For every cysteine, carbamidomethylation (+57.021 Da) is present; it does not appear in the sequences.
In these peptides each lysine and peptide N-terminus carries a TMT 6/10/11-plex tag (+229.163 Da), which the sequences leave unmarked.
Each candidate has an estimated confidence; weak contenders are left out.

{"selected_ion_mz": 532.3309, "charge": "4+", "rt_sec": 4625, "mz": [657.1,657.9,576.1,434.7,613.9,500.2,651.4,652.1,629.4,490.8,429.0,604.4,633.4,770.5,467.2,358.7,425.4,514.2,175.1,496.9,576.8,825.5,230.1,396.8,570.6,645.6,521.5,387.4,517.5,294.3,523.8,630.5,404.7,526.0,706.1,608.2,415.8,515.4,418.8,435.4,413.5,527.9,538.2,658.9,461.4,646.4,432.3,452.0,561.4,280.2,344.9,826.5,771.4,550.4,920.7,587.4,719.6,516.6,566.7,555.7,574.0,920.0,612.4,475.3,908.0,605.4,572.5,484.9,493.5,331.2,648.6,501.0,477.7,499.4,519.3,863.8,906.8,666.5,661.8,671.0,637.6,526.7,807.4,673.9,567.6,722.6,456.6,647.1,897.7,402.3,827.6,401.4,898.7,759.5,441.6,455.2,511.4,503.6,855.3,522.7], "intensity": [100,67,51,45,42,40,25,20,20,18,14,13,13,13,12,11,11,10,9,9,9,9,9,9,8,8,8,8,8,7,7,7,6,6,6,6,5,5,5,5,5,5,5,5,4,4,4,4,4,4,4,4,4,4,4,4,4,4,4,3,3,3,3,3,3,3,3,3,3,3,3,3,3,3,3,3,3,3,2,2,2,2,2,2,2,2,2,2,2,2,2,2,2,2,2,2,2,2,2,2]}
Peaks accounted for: y1 (175.1), y3 (401.4), y5 (629.4), y7 (825.5), y11++ (770.5), y11+++ (514.2), b1 (587.4), b2++ (358.7), b6+++ (467.2), b7+++ (500.2), b9+++ (576.1), b10+++ (613.9), b5++ or b11+++ (651.4), y5 iso1 (630.5), y7 iso1 (826.5)
Interpretation: KENKNPVNNLIR [99%]
Chemical formula: C85[13C]12H167N24[15N]3O25; Theoretical neutral mass: 2125.2940 Da; Mass error: +0.2 ppm; Intensity explained: 30%; Bonds covered: 8 of 11; Protein match: Nectin-3 (NECTIN3, Q9NQS3); Location: 472-483; Species: Homo sapiens; Observed mass: 2125.294 Da; Residues whose order the peaks leave open: N3-N5

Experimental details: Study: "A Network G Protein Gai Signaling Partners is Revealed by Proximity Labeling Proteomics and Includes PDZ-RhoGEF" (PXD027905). Sample from Homo sapiens. Digestion was done with trypsin. Instrument: Orbitrap Fusion; fragmentation: CID. Fragment m/z values are accurate only to about 0.5.